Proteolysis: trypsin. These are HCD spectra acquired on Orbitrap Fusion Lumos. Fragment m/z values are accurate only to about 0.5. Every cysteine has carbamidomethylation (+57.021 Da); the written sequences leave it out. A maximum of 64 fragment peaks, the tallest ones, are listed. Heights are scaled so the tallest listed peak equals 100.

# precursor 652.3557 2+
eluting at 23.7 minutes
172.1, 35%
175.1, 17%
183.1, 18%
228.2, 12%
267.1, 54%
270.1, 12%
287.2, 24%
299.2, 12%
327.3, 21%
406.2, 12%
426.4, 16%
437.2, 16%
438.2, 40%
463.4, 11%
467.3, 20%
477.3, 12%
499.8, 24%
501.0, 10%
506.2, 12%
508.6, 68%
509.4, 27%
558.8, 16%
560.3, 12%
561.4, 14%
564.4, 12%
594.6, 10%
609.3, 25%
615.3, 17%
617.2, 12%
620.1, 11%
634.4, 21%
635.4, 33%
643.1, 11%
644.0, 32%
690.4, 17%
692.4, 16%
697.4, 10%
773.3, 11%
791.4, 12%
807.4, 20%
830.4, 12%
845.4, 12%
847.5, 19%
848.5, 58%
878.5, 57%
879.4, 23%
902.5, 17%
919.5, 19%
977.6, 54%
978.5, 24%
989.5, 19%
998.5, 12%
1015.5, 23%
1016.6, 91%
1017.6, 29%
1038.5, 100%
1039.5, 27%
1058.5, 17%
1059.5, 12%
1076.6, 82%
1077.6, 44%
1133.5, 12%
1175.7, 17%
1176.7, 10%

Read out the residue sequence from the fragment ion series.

The neutral mass of the precursor (m/z 652.3557, 2+) is 1302.697 Da.

y series, read from the C-terminus, beginning at water plus a proton (19.018):
y? 406.2: +387.2 = an unassigned stretch
y? 477.3: +71.1 = A
y? 564.4: +87.1 = S
y? 692.4: +128.0 = K/Q
y? 807.4: +115.0 = D
y? 878.5: +71.1 = A
y? 977.6: +99.1 = V
y? 1076.6: +99.0 = V
y? 1175.7: +99.1 = V
MH+ minus the last y ion: 128.0 = K/Q

Series: b; read from: N-terminus; start: a proton (1.007):
b2 228.2: +227.2 = possibly A + R, or K/Q + V, or L/I + N (order not shown)
b3 327.3: +99.1 = V
b4 426.4: +99.1 = V
b? 1058.5: +632.1 = an unassigned stretch
Beyond the last b ion, up to the whole peptide (MH+, less water): 227.2 = possibly A + R, or K/Q + V, or L/I + N (order not shown)

Given the precursor mass, the b ion at 1058.5 and the y ion at 406.2 break bonds that are 160.0 apart: C(+57.02)

Partial sequence: (K/Q)VVVAD(K/Q)SAC{227.2}.

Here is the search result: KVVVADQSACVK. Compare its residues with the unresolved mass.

227.2 = VK (calculated 227.163)
Peptide mass: 1302.697 Da (calculated).

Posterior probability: 99%
Peak labels: y3 at 406.2, y4 at 477.3, y5 at 564.4, y6 at 692.4, y7 at 807.4, y8 at 878.5, y9 at 977.6, y10 at 1076.6, y11 at 1175.7, b2 at 228.2, b3 at 327.3, b4 at 426.4, b10 at 1058.5, a3 at 299.2, y8 M+1 at 879.4, y9 M+1 at 978.5, b10 M+1 at 1059.5, y10 M+1 at 1077.6, y11 M+1 at 1176.7